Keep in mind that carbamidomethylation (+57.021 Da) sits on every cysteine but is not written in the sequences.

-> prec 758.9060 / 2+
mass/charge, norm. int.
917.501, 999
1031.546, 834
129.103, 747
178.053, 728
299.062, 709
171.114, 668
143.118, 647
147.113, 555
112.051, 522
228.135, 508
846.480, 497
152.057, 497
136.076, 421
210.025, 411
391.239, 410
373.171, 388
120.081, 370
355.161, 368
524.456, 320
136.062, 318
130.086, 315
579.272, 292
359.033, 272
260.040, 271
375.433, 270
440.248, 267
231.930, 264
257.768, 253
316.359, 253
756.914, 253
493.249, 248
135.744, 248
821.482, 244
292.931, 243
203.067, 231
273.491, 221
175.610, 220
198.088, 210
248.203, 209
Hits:
- GLDSLNADQLVMLK - confident
PTMs: none | Elemental formula: C65H113N17O22S | Calculated mass: 1515.7967 Da | Matched intensity: 41% | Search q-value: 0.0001 | Protein match: Fructose-bisphosphate aldolase class 1 (fda, P67472) | Protein positions: 199-212 | Species: Staphylococcus aureus
Fragment matches: 147.113 y1, 391.239 y3, 846.480 y7, 917.501 y8, 1031.546 y9, 171.114 b2, 373.171 b4, 129.103 y1-H2O, 130.086 y1-NH3, 355.161 b4-H2O, 143.118 a2

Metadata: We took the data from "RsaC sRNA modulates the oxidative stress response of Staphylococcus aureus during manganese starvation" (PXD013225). The sample material stems from Staphylococcus aureus. Enzyme used for proteolysis: trypsin.